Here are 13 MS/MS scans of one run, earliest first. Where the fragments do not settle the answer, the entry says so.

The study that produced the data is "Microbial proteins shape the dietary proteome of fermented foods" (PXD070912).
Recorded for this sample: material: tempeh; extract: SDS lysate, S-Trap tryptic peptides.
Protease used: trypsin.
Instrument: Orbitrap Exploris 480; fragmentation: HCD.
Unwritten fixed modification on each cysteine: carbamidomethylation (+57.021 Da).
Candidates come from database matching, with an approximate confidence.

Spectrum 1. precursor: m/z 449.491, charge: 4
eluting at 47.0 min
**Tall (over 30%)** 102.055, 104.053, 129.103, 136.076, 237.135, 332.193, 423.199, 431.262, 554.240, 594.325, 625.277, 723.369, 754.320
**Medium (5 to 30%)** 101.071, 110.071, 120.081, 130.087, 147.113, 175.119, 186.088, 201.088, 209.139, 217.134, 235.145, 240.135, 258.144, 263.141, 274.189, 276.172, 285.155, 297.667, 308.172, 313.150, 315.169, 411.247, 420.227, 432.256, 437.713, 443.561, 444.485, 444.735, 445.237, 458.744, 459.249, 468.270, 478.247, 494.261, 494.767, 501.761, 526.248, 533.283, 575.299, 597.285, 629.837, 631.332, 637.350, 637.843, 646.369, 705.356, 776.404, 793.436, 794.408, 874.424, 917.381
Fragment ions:
mz,ion
175.119,y1
274.189,y2
411.247,y3
468.270,y4
631.332,y5
874.424,y7
437.713,y7^2
501.761,y8^2
575.299,y9^2
533.283,b4
646.369,b5
793.436,b6
258.144,b4-H2O^2
776.404,b6-NH3
445.237,parent-NH3^4
101.071,imm Q
110.071,imm H
120.081,imm F
136.076,imm Y
Ranking:
1. RFQTLFKN[+0.9840]QYGHVR [80%]
2. RFQTLFKNQ[+0.9840]YGHVR [15%]
The doubt is over which residue is modified.

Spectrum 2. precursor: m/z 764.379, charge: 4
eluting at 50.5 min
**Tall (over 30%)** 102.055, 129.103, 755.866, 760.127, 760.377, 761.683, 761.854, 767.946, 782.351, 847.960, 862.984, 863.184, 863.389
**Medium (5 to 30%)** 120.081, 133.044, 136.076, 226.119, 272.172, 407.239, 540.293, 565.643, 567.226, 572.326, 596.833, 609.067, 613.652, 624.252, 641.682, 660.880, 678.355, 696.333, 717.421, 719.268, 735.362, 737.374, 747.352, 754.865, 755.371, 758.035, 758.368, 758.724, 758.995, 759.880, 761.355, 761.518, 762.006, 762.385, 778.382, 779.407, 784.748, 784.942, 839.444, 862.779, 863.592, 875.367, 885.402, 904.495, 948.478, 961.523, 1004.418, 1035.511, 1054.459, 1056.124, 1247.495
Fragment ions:
mz,ion
407.239,y7^2
540.293,y9^2
596.833,y10^2
660.880,y11^2
717.421,y12^2
767.946,y13^2
847.960,y14^2
565.643,y14^3
904.495,y15^2
961.523,y16^2
779.407,y20^3
875.367,b8
1004.418,b9
567.226,b10^2
1247.495,b11
624.252,b11^2
839.444,y14-NH3^2
759.880,parent-H2O^4
760.127,parent-NH3^4
102.055,imm E
133.044,imm C(cam)
760.377,parent-NH3^4 isotope
Ranking:
1. GCETRN[+0.9840]GVEENICTLKLHENIARPSR [85%]

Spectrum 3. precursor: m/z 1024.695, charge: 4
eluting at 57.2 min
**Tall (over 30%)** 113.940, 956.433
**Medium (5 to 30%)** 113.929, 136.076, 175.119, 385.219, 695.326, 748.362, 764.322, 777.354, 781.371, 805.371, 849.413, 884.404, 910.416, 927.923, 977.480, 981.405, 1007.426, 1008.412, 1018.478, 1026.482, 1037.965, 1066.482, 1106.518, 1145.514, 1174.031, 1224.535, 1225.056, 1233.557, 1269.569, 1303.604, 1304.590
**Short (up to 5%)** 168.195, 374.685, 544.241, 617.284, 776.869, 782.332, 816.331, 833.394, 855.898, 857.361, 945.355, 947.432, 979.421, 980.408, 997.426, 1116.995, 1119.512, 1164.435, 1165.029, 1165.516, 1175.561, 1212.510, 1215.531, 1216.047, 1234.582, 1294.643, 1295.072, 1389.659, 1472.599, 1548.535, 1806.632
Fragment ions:
mz,ion
175.119,y1
833.394,y7
1018.478,y10
1119.512,y11
1233.557,y12
617.284,y12^2
1389.659,y14
695.326,y14^2
776.869,y15^2
805.371,y16^2
855.898,y17^2
884.404,y18^2
927.923,y19^2
956.433,y20^2
1037.965,y21^2
1066.482,y22^2
1116.995,y23^2
1145.514,y24^2
1174.031,y25^2
1224.535,y26^2
1303.604,y28^2
782.332,b9
997.426,b12
1212.510,b15
1215.531,y12-H2O
947.432,y20-H2O^2
1165.029,y25-H2O^2
1165.516,y25-NH3^2
1216.047,y26-NH3^2
1295.072,y28-NH3^2
544.241,b7-H2O
764.322,b9-H2O
979.421,b12-H2O
1472.599,b17-H2O
136.076,imm Y
Ranking:
1. SGTTGGTGYGGTGGTDYGTTGGTGYGSGTGYGVNTGGAHTEAGYR [90%]

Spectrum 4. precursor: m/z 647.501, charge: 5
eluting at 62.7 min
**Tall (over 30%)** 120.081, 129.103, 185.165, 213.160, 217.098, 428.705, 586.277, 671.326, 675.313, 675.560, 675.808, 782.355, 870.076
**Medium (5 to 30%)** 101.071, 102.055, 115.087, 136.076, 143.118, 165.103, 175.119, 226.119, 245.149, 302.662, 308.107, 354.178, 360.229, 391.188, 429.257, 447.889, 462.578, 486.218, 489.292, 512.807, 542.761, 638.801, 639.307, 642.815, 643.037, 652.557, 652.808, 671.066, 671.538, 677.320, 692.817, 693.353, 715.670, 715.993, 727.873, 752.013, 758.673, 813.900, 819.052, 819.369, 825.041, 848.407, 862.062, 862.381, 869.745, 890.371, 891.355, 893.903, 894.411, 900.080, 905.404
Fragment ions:
mz,ion
175.119,y1
489.292,y4
245.149,y4^2
302.662,y5^2
428.705,y7^2
486.218,y8^2
542.761,y9^2
586.277,y10^2
391.188,y10^3
642.815,y11^2
671.326,y12^2
447.889,y12^3
727.873,y13^2
813.900,y15^2
677.320,y18^3
758.673,y20^3
782.355,y21^3
825.041,y22^3
905.404,y24^3
213.160,b2
360.229,b3
890.371,b15^2
185.165,a2
308.107,internal-FC
101.071,imm Q
102.055,imm E
120.081,imm F
Ranking:
1. LVFCP[+15.9949]QQAEDDKCGDIGISIDHDDGTRR [65%]

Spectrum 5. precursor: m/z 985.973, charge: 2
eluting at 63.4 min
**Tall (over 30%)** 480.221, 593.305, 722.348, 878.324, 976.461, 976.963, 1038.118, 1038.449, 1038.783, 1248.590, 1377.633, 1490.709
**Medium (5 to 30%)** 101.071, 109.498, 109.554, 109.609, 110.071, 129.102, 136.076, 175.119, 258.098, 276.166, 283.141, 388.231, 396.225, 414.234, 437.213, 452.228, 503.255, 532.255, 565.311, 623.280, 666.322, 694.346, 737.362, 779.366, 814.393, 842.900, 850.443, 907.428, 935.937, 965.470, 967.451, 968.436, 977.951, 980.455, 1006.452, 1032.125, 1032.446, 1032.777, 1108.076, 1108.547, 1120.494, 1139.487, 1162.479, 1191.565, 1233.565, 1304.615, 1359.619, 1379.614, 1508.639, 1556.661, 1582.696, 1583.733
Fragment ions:
mz,ion
175.119,y1
388.231,y4
503.255,y5
666.322,y6
737.362,y7
850.443,y8
965.470,y9
1191.565,y11
1248.590,y12
1377.633,y13
1490.709,y14
814.393,y15^2
842.900,y16^2
907.428,y17^2
935.937,y18^2
480.221,b5
593.305,b6
722.348,b7
779.366,b8
1120.494,b11
1233.565,b12
1304.615,b13
1582.696,b15
1359.619,y13-H2O
129.102,a2
452.228,a5
565.311,a6
976.461,parent-H2O^2
976.963,parent-NH3^2
437.213,internal-EGHL
110.071,imm H
136.076,imm Y
Ranking:
1. VGEGHLEGPEDLAYDAAAR isolated at M+1 [99%]

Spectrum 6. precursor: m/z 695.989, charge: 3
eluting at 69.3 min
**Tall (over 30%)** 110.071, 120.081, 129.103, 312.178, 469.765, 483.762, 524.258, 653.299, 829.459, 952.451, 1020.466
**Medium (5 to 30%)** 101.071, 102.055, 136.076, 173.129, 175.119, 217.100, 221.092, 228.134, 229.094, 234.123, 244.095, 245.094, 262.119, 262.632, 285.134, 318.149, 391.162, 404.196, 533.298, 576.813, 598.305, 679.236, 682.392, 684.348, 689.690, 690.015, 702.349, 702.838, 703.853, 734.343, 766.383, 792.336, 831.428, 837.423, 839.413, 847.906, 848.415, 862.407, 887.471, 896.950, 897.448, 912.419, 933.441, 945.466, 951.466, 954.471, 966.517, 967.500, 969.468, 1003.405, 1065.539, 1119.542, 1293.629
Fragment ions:
mz,ion
175.119,y1
312.178,y2
524.258,y4
262.632,y4^2
653.299,y5
766.383,y6
837.423,y7
952.451,y8
1065.539,y9
1293.629,y11
703.853,y12^2
847.906,y14^2
912.419,y15^2
262.119,b2
391.162,b3
792.336,b6
318.149,y5-H2O^2
245.094,b2-NH3
1003.405,b8-NH3
234.123,a2
228.134,internal-LN
229.094,internal-NN
244.095,internal-NE
101.071,imm Q
102.055,imm E
110.071,imm H
120.081,imm F
848.415,y14^2 isotope
Ranking:
1. FNECQLNNLN[+0.9840]ALEPDHR isolated at M+1 [90%]

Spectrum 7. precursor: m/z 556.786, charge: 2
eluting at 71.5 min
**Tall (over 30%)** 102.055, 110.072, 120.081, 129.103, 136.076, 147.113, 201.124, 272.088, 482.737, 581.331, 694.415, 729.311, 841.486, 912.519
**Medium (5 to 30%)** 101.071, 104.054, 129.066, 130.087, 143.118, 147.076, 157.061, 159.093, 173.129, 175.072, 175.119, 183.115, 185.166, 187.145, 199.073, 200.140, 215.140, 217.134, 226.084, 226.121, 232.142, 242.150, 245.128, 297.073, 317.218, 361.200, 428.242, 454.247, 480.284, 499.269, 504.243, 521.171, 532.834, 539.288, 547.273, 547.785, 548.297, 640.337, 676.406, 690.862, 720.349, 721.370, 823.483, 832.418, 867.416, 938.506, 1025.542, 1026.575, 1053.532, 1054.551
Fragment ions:
mz,ion
147.113,y1
317.218,y3
480.284,y4
581.331,y5
694.415,y6
841.486,y7
938.506,y8
1025.542,y9
175.072,b2
272.088,b3
129.103,y1-H2O
130.087,y1-NH3
676.406,y6-H2O
823.483,y7-H2O
157.061,b2-H2O
147.076,a2
547.785,parent-H2O^2
120.081,imm F
136.076,imm Y
Ranking:
1. SSD[-18.0106]FLTYGLK [45%]
2. SSD[-18.0106]FLTYGIK [45%]
The I/L forms fit the peaks equally well.

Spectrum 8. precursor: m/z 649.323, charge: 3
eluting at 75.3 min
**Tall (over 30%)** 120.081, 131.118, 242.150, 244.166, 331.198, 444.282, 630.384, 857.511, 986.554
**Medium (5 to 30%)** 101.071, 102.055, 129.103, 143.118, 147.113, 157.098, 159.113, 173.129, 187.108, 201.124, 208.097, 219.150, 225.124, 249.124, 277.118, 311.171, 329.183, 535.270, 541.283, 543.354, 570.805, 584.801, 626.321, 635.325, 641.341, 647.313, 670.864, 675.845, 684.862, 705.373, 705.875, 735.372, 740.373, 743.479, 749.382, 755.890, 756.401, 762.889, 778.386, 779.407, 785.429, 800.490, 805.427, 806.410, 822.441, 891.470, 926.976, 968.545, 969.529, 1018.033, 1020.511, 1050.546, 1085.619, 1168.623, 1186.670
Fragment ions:
mz,ion
147.113,y1
641.341,y5
129.103,y1-H2O
102.055,imm E
120.081,imm F
Ranking:
1. RPFLSGEMTGNNRHSNK isolated at M+1 [15%]
2. TTQLPHYVLESEVESGR isolated at M+1 [10%]
3. TTQ[+0.9840]LPHYVLESEVESGR [5%]

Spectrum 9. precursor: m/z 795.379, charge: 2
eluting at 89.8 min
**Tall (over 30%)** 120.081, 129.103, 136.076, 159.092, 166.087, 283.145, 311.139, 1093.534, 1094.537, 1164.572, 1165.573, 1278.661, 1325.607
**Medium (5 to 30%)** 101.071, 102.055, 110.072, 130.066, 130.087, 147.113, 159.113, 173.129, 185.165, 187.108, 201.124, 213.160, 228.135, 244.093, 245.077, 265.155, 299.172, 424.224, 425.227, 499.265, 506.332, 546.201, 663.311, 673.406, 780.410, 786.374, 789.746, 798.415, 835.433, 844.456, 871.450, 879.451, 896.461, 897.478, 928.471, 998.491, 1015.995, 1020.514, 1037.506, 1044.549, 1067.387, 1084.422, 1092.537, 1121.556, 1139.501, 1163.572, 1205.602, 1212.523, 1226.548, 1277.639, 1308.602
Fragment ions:
mz,ion
166.087,y1
265.155,y2
506.332,y4
897.478,y7
1044.549,y8
187.108,b2
546.201,b5
1084.422,b9
1212.523,b10
1325.607,b11
663.311,b11^2
1067.387,b9-NH3
159.113,a2
786.374,parent-H2O^2
102.055,imm E
120.081,imm F
136.076,imm Y
Ranking:
1. VSDDEFNNYKLVF [99%]

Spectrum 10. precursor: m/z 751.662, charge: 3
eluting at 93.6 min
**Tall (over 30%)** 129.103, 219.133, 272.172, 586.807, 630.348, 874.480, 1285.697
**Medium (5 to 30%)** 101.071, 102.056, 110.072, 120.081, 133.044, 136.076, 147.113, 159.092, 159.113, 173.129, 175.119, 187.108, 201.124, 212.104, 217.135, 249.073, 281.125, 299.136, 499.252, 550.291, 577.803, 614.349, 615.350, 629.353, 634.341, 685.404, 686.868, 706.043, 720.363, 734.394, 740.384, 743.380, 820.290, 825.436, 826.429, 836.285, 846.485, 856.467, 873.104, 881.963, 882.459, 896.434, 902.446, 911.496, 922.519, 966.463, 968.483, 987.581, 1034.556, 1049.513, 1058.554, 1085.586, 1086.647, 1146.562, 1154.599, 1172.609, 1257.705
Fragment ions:
mz,ion
175.119,y1
272.172,y2
902.446,y7
1049.513,y8
1146.562,y9
281.125,b4^2
836.285,b6
120.081,imm F
133.044,imm C(cam)
159.092,imm W
Ranking:
1. SRDW[+15.9949]CDPSSPFTDLWDPR [25%]
2. SRDWCDP[+15.9949]SSPFTDLWDPR [10%]
The doubt is over which residue is modified.

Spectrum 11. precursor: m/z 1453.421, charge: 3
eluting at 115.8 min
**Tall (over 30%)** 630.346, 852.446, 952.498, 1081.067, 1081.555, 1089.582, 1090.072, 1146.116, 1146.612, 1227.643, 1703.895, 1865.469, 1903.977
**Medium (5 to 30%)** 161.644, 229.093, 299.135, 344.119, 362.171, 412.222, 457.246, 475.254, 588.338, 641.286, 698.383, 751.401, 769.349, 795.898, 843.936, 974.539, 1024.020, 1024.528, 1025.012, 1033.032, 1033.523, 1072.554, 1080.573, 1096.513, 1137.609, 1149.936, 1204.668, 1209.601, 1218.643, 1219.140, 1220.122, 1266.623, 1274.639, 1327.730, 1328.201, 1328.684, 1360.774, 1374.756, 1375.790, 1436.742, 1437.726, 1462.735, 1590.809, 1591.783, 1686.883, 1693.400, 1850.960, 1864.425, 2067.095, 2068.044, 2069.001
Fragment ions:
mz,ion
630.346,y6
1204.668,y11
1374.756,y13
1903.977,y18
952.498,y18^2
229.093,b2
344.119,b3
641.286,b6
769.349,b7
1096.513,b10
1209.601,b11
1266.623,b12
1462.735,b14
1590.809,b15
795.898,b15^2
1703.895,b16
852.446,b16^2
1033.032,b19^2
1089.582,b20^2
1146.116,b21^2
1227.643,b22^2
1864.425,b34^2
1025.012,y19-H2O^2
1081.555,y20-H2O^2
1686.883,b16-NH3
843.936,b16-NH3^2
1024.020,b19-H2O^2
1024.528,b19-NH3^2
1080.573,b20-H2O^2
1081.067,b20-NH3^2
1137.609,b21-NH3^2
1218.643,b22-H2O^2
1219.140,b22-NH3^2
299.135,internal-PNS
362.171,internal-PYT
412.222,internal-IPNS
475.254,internal-LPYT
588.338,internal-PYTLL
698.383,internal-PVQLPY
751.401,internal-PYTLLY
1146.612,b21^2 isotope
Ranking:
1. NNDPSLQGNRLGPVQLPYTLLYPSSEEGLTFRGIPNSISI isolated at M+1 [90%]

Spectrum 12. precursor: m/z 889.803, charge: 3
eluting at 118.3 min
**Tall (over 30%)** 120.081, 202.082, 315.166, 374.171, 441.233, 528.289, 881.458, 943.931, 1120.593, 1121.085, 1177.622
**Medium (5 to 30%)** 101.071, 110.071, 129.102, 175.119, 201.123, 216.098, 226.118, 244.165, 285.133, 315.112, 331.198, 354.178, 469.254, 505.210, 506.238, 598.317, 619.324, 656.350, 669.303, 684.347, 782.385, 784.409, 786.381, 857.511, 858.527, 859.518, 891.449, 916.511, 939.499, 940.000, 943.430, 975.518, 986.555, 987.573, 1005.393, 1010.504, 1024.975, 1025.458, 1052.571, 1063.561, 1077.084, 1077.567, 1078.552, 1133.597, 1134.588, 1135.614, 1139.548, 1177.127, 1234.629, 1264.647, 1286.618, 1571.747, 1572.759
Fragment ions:
mz,ion
175.119,y1
916.511,y8
1063.561,y9
1134.588,y10
939.499,y16^2
1077.084,y19^2
1120.593,y20^2
1177.127,y21^2
202.082,b2
315.166,b3
374.171,internal-PEF
101.071,imm Q
120.081,imm F
940.000,y16^2 isotope
1177.622,y21^2 isotope
Ranking:
1. SNILSGFAPEFLKEAFGVNMQIVR [90%]

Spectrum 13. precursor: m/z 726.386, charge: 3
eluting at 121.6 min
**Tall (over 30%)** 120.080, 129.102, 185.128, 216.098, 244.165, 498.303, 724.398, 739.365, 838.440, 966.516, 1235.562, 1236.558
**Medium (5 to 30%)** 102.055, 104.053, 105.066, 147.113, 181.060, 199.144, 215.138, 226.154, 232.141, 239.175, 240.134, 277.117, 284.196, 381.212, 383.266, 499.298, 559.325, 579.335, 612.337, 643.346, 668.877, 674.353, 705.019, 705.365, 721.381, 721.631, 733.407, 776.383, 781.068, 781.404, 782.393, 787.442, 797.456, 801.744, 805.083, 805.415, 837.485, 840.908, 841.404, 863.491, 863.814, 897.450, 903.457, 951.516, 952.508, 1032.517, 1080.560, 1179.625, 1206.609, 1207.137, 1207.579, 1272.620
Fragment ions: -
Ranking: not identified